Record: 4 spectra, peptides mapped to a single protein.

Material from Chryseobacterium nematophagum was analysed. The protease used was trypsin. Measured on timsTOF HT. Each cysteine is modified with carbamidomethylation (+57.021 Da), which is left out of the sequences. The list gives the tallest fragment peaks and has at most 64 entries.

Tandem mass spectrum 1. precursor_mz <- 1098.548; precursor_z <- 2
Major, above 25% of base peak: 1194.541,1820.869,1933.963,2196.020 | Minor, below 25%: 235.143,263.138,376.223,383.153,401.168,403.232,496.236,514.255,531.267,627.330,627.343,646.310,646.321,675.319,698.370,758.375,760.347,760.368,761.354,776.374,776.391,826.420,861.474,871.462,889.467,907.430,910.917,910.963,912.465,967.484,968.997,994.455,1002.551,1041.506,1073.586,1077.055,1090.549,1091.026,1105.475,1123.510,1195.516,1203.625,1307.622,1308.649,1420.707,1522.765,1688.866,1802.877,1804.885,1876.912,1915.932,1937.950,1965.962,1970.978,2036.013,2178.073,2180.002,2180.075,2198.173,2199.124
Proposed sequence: VYLPSDTIIAESFNNEVER - 0.99
Annotated peaks: 235.143 [a2] | 263.138 [b2] | 376.223 [b3] | 401.168 [internal PSDT] | 403.232 [y3] | 514.255 [y4-H2O] | 646.321 [y5] | 758.375 [b7-H2O] | 760.368 [y6] | 776.391 [b7] | 861.474 [a8] | 871.462 [b8-H2O] | 889.467 [b8] | 907.430 [y7] | 967.484 [y17 2+] | 994.455 [y8] | 1002.551 [b9] | 1073.586 [b10] | 1105.475 [y9-H2O] | 1123.510 [y9] | 1194.541 [y10] | 1307.622 [y11] | 1420.707 [y12] | 1802.877 [y16-H2O] | 1820.869 [y16] | 1915.932 [y17-H2O] | 1933.963 [y17]

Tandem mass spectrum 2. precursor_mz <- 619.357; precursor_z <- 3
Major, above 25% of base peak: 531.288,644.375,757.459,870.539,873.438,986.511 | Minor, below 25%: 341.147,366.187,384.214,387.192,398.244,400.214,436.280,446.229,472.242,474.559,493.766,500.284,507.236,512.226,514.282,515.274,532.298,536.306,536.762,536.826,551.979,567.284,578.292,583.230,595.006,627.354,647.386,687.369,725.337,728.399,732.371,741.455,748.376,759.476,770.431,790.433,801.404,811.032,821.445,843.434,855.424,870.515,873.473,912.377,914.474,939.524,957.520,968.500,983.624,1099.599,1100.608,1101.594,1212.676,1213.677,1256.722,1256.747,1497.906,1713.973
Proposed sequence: AASELKSGEILLLENLR - 0.99
Annotated peaks: 341.147 [b4-H2O] | 472.242 [b5] | 493.766 [b10 2+] | 531.288 [y4] | 627.354 [y5-NH3] | 644.375 [y5] | 687.369 [b7] | 757.459 [y6] | 855.424 [b9-H2O] | 870.539 [y7] | 873.438 [b9] | 968.500 [b10-H2O] | 983.624 [y8] | 986.511 [b10] | 1099.599 [b11] | 1212.676 [b12] | 1213.677 [b12 isotope] | 1256.722 [y11] | 1497.906 [y13] | 1713.973 [y15]

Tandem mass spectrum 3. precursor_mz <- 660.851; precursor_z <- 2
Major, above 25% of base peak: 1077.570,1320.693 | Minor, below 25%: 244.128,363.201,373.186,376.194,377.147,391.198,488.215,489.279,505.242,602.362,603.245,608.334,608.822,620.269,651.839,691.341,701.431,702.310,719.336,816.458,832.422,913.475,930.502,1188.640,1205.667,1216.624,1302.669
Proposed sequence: DKFNDVILNSR - 0.99
Annotated peaks: 244.128 [b2] | 363.201 [a3] | 373.186 [b3-H2O] | 376.194 [y3] | 377.147 [internal FND] | 391.198 [b3] | 488.215 [b4-NH3] | 489.279 [y4] | 505.242 [b4] | 602.362 [y5] | 603.245 [b5-NH3] | 620.269 [b5] | 651.839 [parent-H2O 2+] | 691.341 [a6] | 701.431 [y6] | 702.310 [b6-NH3] | 719.336 [b6] | 816.458 [y7] | 832.422 [b7] | 913.475 [y8-NH3] | 930.502 [y8] | 1077.570 [y9] | 1188.640 [y10-NH3] | 1205.667 [y10] | 1320.693 [parent]

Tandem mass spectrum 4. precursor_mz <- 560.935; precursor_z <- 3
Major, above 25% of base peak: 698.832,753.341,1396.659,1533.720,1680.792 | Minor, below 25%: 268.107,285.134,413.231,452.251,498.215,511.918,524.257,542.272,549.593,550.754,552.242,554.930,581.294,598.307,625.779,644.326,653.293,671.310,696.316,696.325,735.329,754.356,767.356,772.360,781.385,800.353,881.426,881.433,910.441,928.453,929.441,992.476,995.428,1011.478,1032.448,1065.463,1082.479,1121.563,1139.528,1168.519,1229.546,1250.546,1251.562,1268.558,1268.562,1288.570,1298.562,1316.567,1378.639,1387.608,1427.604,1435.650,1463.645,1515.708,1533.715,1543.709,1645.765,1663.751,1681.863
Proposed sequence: FHKEEEKGDESFAK - 0.99
Annotated peaks: 285.134 [b2] | 413.231 [b3] | 452.251 [y4] | 524.257 [b4-H2O] | 542.272 [b4] | 550.754 [b9 2+] | 554.930 [parent-H2O 3+] | 581.294 [y5] | 625.779 [y11-H2O 2+] | 671.310 [b5] | 696.316 [y6] | 698.832 [y12 2+] | 735.329 [y7-H2O] | 753.341 [y7] | 767.356 [y13 2+] | 772.360 [a6] | 800.353 [b6] | 881.433 [y8] | 910.441 [b7-H2O] | 928.453 [b7] | 992.476 [y9-H2O] | 1082.479 [b9-H2O] | 1139.528 [y10] | 1229.546 [b10] | 1250.546 [y11-H2O] | 1268.562 [y11] | 1298.562 [b11-H2O] | 1316.567 [b11] | 1378.639 [y12-H2O] | 1396.659 [y12] | 1435.650 [a12] | 1463.645 [b12] | 1515.708 [y13-H2O] | 1533.720 [y13] | 1680.792 [parent]

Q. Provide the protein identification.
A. Phosphoglycerate kinase (pgk, A0A3M7LE31).

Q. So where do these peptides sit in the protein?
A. AASELKSGEILLLENLR (101-117), FHKEEEKGDESFAK (118-131), VYLPSDTIIAESFNNEVER (261-279), DKFNDVILNSR (302-312).

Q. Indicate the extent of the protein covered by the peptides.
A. They cover 61 of 396 residues (15%).